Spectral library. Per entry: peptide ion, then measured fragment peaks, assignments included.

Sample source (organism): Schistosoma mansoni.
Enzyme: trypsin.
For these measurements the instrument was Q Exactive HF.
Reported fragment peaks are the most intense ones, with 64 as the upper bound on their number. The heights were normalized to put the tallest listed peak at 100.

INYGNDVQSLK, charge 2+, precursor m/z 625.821
87.056	9	immonium N
88.039	7	immonium D
91.055	4	?
105.066	7	?
131.081	5	?
133.043	4	?
136.075	100	immonium Y
141.102	4	?
147.112	17	y1
175.119	7	?
183.112	19	int SL-H2O
187.143	5	?
197.851	19	?
200.139	6	a2
201.123	4	int SL
207.112	42	?
211.107	11	b2-NH3
215.139	4	?
216.097	9	int QS
228.134	32	b2
235.107	47	?
248.161	10	?
250.118	12	?
257.196	19	?
259.164	9	?
260.197	4	y2
347.229	15	y3
402.724	7	?
408.190	20	?
450.161	4	int YGND
457.280	3	y4-H2O
458.260	4	y4-NH3
475.287	14	y4
537.237	12	?
574.357	16	y5
576.291	4	?
620.316	15	?
638.278	28	?
653.339	3	?
677.357	6	?
689.383	6	y6
705.332	8	?
715.421	6	?
769.398	3	?
780.340	7	?
801.342	33	?
803.423	16	y7
806.382	24	?
828.505	5	?
860.444	65	y8
885.381	5	?
902.393	42	?
905.439	4	?
912.376	5	?
932.232	4	?
943.533	10	?
1005.497	5	y9-H2O
1015.478	21	?
1023.507	45	y9
1033.485	7	?
1056.617	4	?
1057.759	4	?
1120.527	6	y10-NH3
1137.548	13	y10
Estimated probability: 99%

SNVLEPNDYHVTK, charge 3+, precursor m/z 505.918
110.070	18	immonium H
115.050	15	?
120.081	11	?
129.102	37	y1-H2O
130.086	14	y1-NH3
136.075	34	immonium Y
143.118	7	?
147.112	19	y1
157.060	23	?
158.092	6	?
167.045	10	?
174.087	8	a2
175.118	21	?
181.097	9	?
185.055	18	b2-NH3
185.165	22	?
186.123	7	?
197.128	16	?
202.082	100	b2
209.092	6	?
212.102	5	?
213.159	13	?
215.139	29	?
237.135	8	?
243.133	12	?
246.156	16	?
248.160	26	y2
251.102	71	?
256.128	35	?
279.097	15	?
284.124	10	b3-NH3
301.151	15	b3
323.135	6	?
327.130	12	int PND
336.119	17	?
342.176	5	?
347.228	11	y3
359.203	69	?
369.213	17	?
375.199	8	?
416.156	6	int DYH
438.162	7	?
477.242	9	?
484.288	18	y4
504.239	22	?
510.269	10	?
561.260	27	?
617.324	34	?
627.250	31	int PNDYH
629.268	7	?
647.351	18	y5
698.326	8	?
710.292	6	?
726.319	27	int PNDYHV
728.359	17	?
731.367	24	?
732.371	56	?
738.284	18	?
762.375	18	y6
768.353	10	?
809.358	5	?
827.362	9	?
876.419	38	y7
973.470	81	y8
Estimated probability: 99%

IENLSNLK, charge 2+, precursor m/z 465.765
69.070	4	?
72.081	45	?
74.061	4	?
80.742	3	?
80.745	4	?
80.750	2	?
84.045	7	immonium E-H2O
84.081	13	immonium K-NH3
86.097	100	immonium L/I
101.071	4	?
102.055	9	immonium E
110.071	7	?
115.087	7	?
120.081	10	?
129.102	21	y1-H2O
130.086	4	y1-NH3
136.075	7	?
139.124	12	?
143.081	3	?
143.117	8	?
147.113	7	y1
158.092	2	?
159.112	4	?
166.086	5	?
173.092	3	?
175.119	11	?
185.165	9	?
191.117	2	?
198.174	3	?
198.186	3	?
200.139	4	int NL-CO
201.123	2	int LS
202.081	2	int SN
212.102	2	?
215.139	18	a2
228.134	5	int NL
243.133	8	b2
260.196	4	y2
266.162	2	?
303.368	2	?
311.145	2	?
315.166	4	int NLS
357.176	5	b3
357.213	2	y3-NH3
360.235	2	?
374.240	5	y3
401.165	3	?
423.222	2	?
448.231	2	?
461.271	15	y4
473.245	2	?
489.277	2	?
542.292	3	?
552.273	2	?
574.356	3	y5
611.308	2	?
688.398	17	y6
700.230	2	?
700.406	2	?
712.307	4	?
717.376	3	?
724.786	2	?
800.417	2	y7-NH3
817.440	7	y7
Estimated probability: 99%

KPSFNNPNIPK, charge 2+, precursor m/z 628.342
87.056	3	immonium N
99.748	3	?
101.071	3	?
101.108	5	a1
116.070	3	?
129.065	3	?
129.102	38	y1-H2O
130.086	11	y1-NH3
147.075	3	?
147.112	26	y1
167.081	5	?
175.118	15	?
183.149	9	?
204.134	4	?
212.102	14	int NP
215.084	4	?
226.154	30	b2
240.097	6	?
244.165	100	y2
258.108	4	?
291.405	3	?
325.185	3	int PNI
339.201	5	?
378.196	3	?
399.998	16	?
412.398	3	?
438.368	3	?
441.244	43	?
449.233	6	?
458.271	3	?
476.897	3	?
482.380	3	?
525.203	3	?
560.245	5	int PSFNN
567.310	3	?
568.343	6	y5
574.296	3	b5
604.279	4	?
616.187	4	?
620.002	3	?
659.370	17	?
671.311	7	b6-NH3
688.339	25	b6
690.122	4	?
770.401	5	?
787.372	4	?
841.657	5	?
848.796	5	?
856.426	6	?
867.400	7	?
882.403	14	b8-NH3
884.421	16	?
899.434	52	b8
943.493	7	y8
984.524	17	a9
985.510	6	?
995.493	6	b9-NH3
997.564	7	?
1012.522	41	b9
1013.513	23	?
1030.526	19	y9
1077.512	6	?
1127.578	22	y10
1270.008	5	?
Estimated probability: 99%

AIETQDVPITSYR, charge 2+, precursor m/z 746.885
157.133	23	a2
175.118	3	y1
185.128	15	b2
195.076	2	?
198.037	2	?
213.087	4	?
230.113	3	int TQ
244.092	3	int QD
312.191	2	int PIT
314.170	3	b3
323.134	2	?
341.144	3	?
345.140	6	int TQD
398.643	1	?
410.167	2	?
415.218	2	b4
425.214	3	y3
438.162	2	?
456.172	5	?
474.183	2	int ETQD
509.234	1	y4-NH3
526.261	7	y4
626.279	1	?
639.346	3	y5
718.383	1	y6-H2O
719.369	4	y6-NH3
736.397	100	y6
835.465	34	y7
950.493	32	y8
1054.479	6	?
1061.524	4	y9-NH3
1078.549	16	y9
1179.598	25	y10
1290.624	6	y11-H2O
1308.639	14	y11
Estimated probability: 99%